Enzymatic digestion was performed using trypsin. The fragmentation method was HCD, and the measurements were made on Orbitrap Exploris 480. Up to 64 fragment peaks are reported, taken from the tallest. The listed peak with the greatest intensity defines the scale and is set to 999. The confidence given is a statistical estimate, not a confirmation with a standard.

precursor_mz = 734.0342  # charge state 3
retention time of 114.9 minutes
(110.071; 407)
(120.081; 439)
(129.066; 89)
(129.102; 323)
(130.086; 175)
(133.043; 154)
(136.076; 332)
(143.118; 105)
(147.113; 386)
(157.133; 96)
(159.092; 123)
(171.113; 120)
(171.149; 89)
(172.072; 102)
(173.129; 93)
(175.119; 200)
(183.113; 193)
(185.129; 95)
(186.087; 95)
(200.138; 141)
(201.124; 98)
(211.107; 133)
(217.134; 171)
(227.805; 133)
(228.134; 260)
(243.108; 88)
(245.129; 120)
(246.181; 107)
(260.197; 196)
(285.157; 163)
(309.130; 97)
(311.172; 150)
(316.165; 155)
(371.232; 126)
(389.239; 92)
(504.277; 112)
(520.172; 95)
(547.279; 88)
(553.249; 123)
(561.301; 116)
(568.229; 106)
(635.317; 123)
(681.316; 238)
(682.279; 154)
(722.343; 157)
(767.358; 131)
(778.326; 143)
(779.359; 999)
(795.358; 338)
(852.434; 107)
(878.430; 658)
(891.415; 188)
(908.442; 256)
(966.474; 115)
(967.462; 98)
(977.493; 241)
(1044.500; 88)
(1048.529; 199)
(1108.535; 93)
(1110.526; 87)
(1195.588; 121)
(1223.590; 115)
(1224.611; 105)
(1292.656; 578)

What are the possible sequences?
INGAMNGHLPFAVVGSMDEIK
Conf.: almost certain

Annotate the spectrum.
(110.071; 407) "immonium H"
(120.081; 439) "immonium F"
(129.066; 89) "int GA"
(129.102; 323) "y1-H2O+"
(130.086; 175) "y1-NH3+"
(133.043; 154) "n/a"
(136.076; 332) "n/a"
(143.118; 105) "int AV-CO"
(147.113; 386) "y1+"
(157.133; 96) "n/a"
(159.092; 123) "n/a"
(171.113; 120) "int AV"
(171.149; 89) "n/a"
(172.072; 102) "int NG"
(173.129; 93) "n/a"
(175.119; 200) "n/a"
(183.113; 193) "n/a"
(185.129; 95) "n/a"
(186.087; 95) "n/a"
(200.138; 141) "a2+"
(201.124; 98) "n/a"
(211.107; 133) "b2-NH3+"
(217.134; 171) "int PF-CO"
(227.805; 133) "n/a"
(228.134; 260) "b2+"
(243.108; 88) "int NGA"
(245.129; 120) "int PF"
(246.181; 107) "n/a"
(260.197; 196) "y2+"
(285.157; 163) "b3+"
(309.130; 97) "int NGH"
(311.172; 150) "n/a"
(316.165; 155) "int PFA"
(371.232; 126) "y3-H2O+"
(389.239; 92) "y3+"
(504.277; 112) "n/a"
(520.172; 95) "n/a"
(547.279; 88) "n/a"
(553.249; 123) "n/a"
(561.301; 116) "n/a"
(568.229; 106) "n/a"
(635.317; 123) "n/a"
(681.316; 238) "n/a"
(682.279; 154) "n/a"
(722.343; 157) "y6+"
(767.358; 131) "a8+"
(778.326; 143) "b8-NH3+"
(779.359; 999) "y7+"
(795.358; 338) "b8+"
(852.434; 107) "n/a"
(878.430; 658) "y8+"
(891.415; 188) "b9-NH3+"
(908.442; 256) "b9+"
(966.474; 115) "n/a"
(967.462; 98) "n/a"
(977.493; 241) "y9+"
(1044.500; 88) "n/a"
(1048.529; 199) "y10+"
(1108.535; 93) "n/a"
(1110.526; 87) "n/a"
(1195.588; 121) "n/a"
(1223.590; 115) "b12+"
(1224.611; 105) "n/a"
(1292.656; 578) "y12+"

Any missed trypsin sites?
It has none.

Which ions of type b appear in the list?
b2, b3, b8, b9 and b12.